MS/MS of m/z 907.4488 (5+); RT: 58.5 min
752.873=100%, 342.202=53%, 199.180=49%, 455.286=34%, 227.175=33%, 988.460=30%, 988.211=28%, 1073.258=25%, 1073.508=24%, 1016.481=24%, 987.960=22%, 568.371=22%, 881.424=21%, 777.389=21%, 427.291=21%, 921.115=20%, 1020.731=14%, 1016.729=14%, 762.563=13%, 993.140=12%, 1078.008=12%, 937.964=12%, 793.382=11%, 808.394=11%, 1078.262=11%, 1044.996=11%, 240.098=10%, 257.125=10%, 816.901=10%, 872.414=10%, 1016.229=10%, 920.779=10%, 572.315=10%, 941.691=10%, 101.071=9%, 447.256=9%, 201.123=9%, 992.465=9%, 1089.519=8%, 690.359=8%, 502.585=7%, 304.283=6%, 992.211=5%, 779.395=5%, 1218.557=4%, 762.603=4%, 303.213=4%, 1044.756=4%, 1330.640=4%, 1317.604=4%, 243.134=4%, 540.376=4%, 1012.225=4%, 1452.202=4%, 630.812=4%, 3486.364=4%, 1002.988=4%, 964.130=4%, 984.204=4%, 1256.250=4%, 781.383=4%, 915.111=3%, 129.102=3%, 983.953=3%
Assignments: 303.213 (y2+ +RK) | 572.315 (y5+ +GPD) | 630.812 (y12++) | 752.873 (y14++ +PF) | 816.901 (y15++ +Q) | 881.424 (y16++ +E) | 937.964 (y17++ +L) | 1089.519 (y20++ +SSE) | 1218.557 (y22++ +EE) | 920.779 (y25+++ +PVK) | 779.395 (b13++) | 129.102 (y1-H2O+) | 808.394 (y15-NH3++) | 872.414 (y16-H2O++) | 342.202 (int. ILD) | 455.286 (int. ILDI) | 101.071 (immonium Q) | 921.115 (y25+++ M+1)
Top candidate: (carb)-NEKILDILGETC(cam)KSEPVKEESSELEQPFAQDTSSVGPDRK (0.90)
Modifications: carbamylation on the N-terminus and carbamidomethylation on C12
Calculated mass: 4532.1864 Da
Error: +4.7 ppm
Observed mass: 4532.208 Da
Order taken from the database: N1-K13, S14-E15, P16-K18, S21-E23, P27-F28, A29-V35, G36-D38, R39-K40

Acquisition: Organism: Homo sapiens. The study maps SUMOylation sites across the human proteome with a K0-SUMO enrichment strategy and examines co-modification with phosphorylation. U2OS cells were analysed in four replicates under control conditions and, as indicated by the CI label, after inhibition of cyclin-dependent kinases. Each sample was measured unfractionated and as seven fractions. U2OS cells expressing lysine-deficient SUMO (K0-SUMO); SUMO-conjugated proteins purified, digested with Lys-C, SUMO-modified peptides enriched, measured unfractionated and in fractions F0-F6 on a Q Exactive HF. Sample conditions: strain: U2OS; material: cells; extract: SUMO-modified peptides enriched; method: Q Exactive HF, fractionated; fraction: fraction 3. Fragmentation by HCD.